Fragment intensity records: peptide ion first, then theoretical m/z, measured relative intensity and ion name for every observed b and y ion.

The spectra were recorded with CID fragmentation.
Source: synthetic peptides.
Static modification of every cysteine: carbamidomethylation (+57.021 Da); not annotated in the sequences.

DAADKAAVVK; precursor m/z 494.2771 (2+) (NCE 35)
147.113|7 <y1+>
187.071|15 <b2+>
244.166|7 <y5++>
246.181|10 <y2+>
258.108|10 <b3+>
345.250|5 <y3+>
365.727|7 <y7++>
371.690|5 <b8++>
373.135|17 <b4+>
401.245|54 <y8++>
416.287|17 <y4+>
436.764|100 <y9++>
487.324|49 <y5+>
572.267|12 <b6+>
615.419|27 <y6+>
643.305|5 <b7+>
730.446|29 <y7+>
742.373|22 <b8+>
801.483|17 <y8+>
841.441|34 <b9+>

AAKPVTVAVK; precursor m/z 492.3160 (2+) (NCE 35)
271.176|2 <b3+>
317.218|1 <y3+>
357.231|1 <y7++>
369.729|1 <b8++>
421.279|28 <y8++>
456.797|2 <y9++>
517.334|1 <y5+>
616.403|2 <y6+>
667.414|1 <b7+>
713.456|100 <y7+>
738.451|3 <b8+>
837.519|5 <b9+>
841.551|2 <y8+>

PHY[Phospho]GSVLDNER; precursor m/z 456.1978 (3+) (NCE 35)
175.119|3 <y1+>
235.119|1 <b2+>
267.119|4 <y4++>
304.162|4 <y2+>
311.605|2 <b5++>
323.661|68 <y5++>
361.139|25 <b6++>
373.196|6 <y6++>
416.712|4 <y7++>
418.204|94 <y3+>
445.222|13 <y8++>
475.194|19 <b8++>
532.216|3 <b9++>
533.231|100 <y4+>
535.170|3 <b4+>
566.737|2 <y9++>
596.737|4 <b10++>
622.202|9 <b5+>
635.267|1 <y10++>
646.315|41 <y5+>
721.271|63 <b6+>
834.355|3 <b7+>

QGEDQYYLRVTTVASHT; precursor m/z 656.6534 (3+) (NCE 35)
257.124|8 <y2+>
344.156|8 <y3+>
415.194|19 <y4+>
430.157|8 <b4+>
486.267|31 <y9++>
514.262|23 <y5+>
542.809|35 <y10++>
615.310|58 <y6+>
624.341|77 <y11++>
677.325|8 <b11++>
705.872|100 <y12++>
716.357|42 <y7+>
769.902|88 <y13++>
815.426|15 <y8+>
827.415|38 <y14++>
891.936|27 <y15++>
920.447|15 <y16++>
924.947|8 <b16++>

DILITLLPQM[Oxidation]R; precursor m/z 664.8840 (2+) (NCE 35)
229.118|3 <b2+>
342.202|11 <b3+>
455.286|9 <b4+>
494.286|2 <y8++>
547.266|100 <y4+>
550.828|6 <y9++>
556.334|10 <b5+>
607.370|1 <y10++>
660.350|1 <y5+>
669.418|5 <b6+>
773.434|11 <y6+>
782.502|63 <b7+>
874.482|27 <y7+>
987.566|5 <y8+>